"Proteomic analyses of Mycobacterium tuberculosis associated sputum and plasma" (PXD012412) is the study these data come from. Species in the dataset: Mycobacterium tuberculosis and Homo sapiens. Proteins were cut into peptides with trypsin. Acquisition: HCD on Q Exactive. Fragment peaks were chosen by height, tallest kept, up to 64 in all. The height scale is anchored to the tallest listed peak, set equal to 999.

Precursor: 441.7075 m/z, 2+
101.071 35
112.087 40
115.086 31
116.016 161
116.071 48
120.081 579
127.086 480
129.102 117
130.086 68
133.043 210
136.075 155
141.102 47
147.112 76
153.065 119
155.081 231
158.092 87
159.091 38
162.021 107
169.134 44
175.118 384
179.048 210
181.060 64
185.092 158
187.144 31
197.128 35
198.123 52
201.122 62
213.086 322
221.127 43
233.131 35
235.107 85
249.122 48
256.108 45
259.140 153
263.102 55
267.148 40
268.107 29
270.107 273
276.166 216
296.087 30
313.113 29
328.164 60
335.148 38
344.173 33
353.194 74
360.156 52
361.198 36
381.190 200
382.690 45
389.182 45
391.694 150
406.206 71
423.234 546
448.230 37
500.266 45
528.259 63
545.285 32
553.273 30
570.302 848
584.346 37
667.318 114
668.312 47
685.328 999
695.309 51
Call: (+43.01)-GPDFFTR 0.85 / something unlisted 0.15
PTMs: carbamylation on the N-terminus
Theoretical neutral mass: 881.4032 Da
Error: -3.1 ppm
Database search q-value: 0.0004
Protein: Azurocidin (AZU1, P20160)
Residues: 225-231
Precursor neutral mass: 881.400 Da
Peak labels:
immonium R-NH3 112.087
immonium F 120.081
y1-NH3+ 158.092
y1+ 175.118
internal PD-CO 185.092
internal PD 213.086
internal FT-CO 221.127
internal DF-CO 235.107
internal FT 249.122
y2-NH3+ 259.140
internal DF 263.102
y2+ 276.166
b3+ 313.113
internal PDF 360.156
y6-H2O++ 382.690
y6++ 391.694
y3-NH3+ 406.206
y3+ 423.234
y4-NH3+ 553.273
y4+ 570.302
y5-H2O+ 667.318
y5+ 685.328